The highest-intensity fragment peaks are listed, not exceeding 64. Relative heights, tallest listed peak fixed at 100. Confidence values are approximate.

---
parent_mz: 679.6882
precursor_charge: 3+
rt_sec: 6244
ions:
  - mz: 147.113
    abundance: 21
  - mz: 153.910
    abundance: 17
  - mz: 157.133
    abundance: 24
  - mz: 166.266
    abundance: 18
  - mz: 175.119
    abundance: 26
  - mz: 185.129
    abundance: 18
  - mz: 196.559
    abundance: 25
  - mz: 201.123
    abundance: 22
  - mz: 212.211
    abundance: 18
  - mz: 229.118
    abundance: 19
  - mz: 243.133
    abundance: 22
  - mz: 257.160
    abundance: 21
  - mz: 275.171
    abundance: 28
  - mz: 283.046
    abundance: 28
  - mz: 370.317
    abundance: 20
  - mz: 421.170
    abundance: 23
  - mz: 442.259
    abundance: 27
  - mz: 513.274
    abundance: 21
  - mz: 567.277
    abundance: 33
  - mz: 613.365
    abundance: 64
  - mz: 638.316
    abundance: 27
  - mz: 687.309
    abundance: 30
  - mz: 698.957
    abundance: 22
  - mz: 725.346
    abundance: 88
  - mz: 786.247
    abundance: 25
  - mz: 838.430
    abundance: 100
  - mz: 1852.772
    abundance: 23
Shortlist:
* LASTGGTLEVNGVLSAYEQK [90%]
Precursor error: +0.1 ppm
Bonds covered: 7 of 19
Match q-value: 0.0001
Protein match: Saxitoxin and tetrodotoxin-binding protein 1-like (LOC115577674, A0A671UWA6)
Protein positions: 109-128
Measured neutral mass: 2036.043 Da
Fragment matches:
  147.113 y1 +K
  275.171 y2 +Q
  567.277 y4 +YE
  638.316 y5 +A
  725.346 y6 +S
  838.430 y7 +L
  185.129 b2 +LA
  257.160 y2-18
  157.133 a2
  201.123 internal LS
  229.118 internal EV
  243.133 internal LE
  421.170 internal YEQ

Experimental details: Material from Sparus aurata was analysed. Conditions of this sample: material: liver; trial: overcrowding; time: 54 days. Proteolysis: trypsin. MS instrument: Q Exactive.